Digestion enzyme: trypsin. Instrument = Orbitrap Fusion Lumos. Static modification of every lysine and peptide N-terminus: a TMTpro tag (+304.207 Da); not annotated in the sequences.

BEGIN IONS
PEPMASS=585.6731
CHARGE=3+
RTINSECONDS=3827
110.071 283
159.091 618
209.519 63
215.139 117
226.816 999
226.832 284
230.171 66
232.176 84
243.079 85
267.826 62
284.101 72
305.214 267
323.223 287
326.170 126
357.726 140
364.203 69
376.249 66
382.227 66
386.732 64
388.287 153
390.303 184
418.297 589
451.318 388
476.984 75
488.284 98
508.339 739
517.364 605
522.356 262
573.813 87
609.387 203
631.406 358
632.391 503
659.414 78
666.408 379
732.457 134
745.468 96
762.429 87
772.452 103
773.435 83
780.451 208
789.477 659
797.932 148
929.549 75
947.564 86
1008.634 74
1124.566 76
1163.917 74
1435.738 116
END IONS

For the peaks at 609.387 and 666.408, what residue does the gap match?
The gap amounts to 57.021; the matching residue is glycine (G) at residue mass 57.021.

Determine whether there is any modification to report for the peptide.
The answer is no.

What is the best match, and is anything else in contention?
LVNTGWNGTGK
Assignment confidence: 0.99
Other contenders: none in contention

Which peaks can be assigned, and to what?
y1 451.318
y2 508.339
y3 609.387
y4 666.408
y5 780.451
b1 418.297
b2 517.364
b3 631.406
b4 732.457
b5 789.477
b5-NH3 772.452
a1 390.303
W immonium 159.091
whole tag 305.214

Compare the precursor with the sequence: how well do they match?
The theoretical value, m/z 585.6730, yields a relative error of +0.1 ppm.

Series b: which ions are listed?
b1, b2, b3, b4 and b5.

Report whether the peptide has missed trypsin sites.
No missed sites.